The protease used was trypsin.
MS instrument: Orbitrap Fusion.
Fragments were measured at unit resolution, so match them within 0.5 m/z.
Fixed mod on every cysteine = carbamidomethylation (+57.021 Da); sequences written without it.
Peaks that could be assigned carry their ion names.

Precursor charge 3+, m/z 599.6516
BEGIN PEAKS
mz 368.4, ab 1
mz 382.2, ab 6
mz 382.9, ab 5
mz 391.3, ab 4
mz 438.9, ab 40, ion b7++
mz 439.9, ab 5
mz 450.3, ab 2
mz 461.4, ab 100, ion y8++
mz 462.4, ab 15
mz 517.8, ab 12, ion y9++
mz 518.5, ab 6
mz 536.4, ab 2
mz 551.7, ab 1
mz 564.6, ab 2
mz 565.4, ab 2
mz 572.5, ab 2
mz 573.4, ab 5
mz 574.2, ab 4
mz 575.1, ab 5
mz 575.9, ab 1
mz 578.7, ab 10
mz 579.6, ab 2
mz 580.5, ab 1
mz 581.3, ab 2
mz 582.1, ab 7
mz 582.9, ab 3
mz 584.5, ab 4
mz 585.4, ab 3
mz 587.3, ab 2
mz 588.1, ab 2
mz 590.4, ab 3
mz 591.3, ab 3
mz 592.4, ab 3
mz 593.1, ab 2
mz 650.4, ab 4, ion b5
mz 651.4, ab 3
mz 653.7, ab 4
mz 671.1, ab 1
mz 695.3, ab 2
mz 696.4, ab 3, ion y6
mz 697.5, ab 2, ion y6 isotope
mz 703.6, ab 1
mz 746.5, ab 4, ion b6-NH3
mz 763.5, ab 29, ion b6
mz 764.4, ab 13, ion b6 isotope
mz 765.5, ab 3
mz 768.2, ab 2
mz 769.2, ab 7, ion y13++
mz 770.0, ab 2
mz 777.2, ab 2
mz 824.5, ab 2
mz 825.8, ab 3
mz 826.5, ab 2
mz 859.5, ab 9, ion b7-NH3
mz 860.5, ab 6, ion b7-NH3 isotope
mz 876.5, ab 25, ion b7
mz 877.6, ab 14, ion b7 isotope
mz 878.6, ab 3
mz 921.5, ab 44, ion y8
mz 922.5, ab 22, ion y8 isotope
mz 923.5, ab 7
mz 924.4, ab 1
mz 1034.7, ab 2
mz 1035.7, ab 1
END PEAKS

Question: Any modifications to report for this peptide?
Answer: No, there is none to report.

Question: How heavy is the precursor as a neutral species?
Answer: 1795.933 Da; that is (m/z − 1.00728) times 3.

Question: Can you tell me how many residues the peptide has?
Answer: 15 amino acid residues.

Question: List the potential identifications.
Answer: {"FIFNQILPQDMGFVK": "near certain"}

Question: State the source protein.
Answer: DNA-directed RNA polymerase subunit beta' (rpoC, A0ABT5US91), residues 562 to 576.

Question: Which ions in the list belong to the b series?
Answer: b5, b6 and b7.

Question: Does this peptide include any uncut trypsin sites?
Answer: The peptide contains none.